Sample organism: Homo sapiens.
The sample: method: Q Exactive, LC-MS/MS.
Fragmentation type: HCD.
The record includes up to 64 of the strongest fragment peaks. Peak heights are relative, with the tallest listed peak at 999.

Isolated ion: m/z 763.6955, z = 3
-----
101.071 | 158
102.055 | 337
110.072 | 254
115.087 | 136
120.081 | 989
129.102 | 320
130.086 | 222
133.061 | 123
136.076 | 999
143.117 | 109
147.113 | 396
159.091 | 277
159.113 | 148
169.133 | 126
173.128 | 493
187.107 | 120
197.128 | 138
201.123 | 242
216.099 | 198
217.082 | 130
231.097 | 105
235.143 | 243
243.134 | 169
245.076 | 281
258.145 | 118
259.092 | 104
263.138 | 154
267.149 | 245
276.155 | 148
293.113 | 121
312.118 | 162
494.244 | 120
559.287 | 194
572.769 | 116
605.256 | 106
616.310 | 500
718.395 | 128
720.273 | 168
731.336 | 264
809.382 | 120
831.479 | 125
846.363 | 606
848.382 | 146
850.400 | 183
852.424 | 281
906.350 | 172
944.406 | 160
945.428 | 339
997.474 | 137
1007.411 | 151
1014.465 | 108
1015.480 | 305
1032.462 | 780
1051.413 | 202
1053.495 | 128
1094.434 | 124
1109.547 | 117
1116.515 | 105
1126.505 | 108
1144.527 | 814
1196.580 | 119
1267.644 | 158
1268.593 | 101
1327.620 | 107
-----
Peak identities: 147.113 (y1+); 276.155 (y2+); 559.287 (y4+); 616.310 (y5+); 731.336 (y6+); 846.363 (y7+); 945.428 (y8+); 1032.462 (y9+); 201.123 (b2+); 852.424 (b8+); 1015.480 (b9+); 1144.527 (b10+); 572.769 (b10++); 129.102 (y1-H2O+); 130.086 (y1-NH3+); 258.145 (y2-H2O+); 997.474 (b9-H2O+); 1327.620 (b12-NH3+); 173.128 (a2+); 159.113 (internal-SV-CO); 187.107 (internal-SV); 243.134 (internal-EI); 293.113 (internal-YE); 102.055 (E immonium); 136.076 (Y immonium); 159.091 (W immonium)
Proposed sequence: SLSSRASYYEISVDDGPWEK
P(correct): 99%
Modifications: none
Chemical formula: C101H149N25O36
Mass error: +2.2 ppm
Protein's organism: Homo sapiens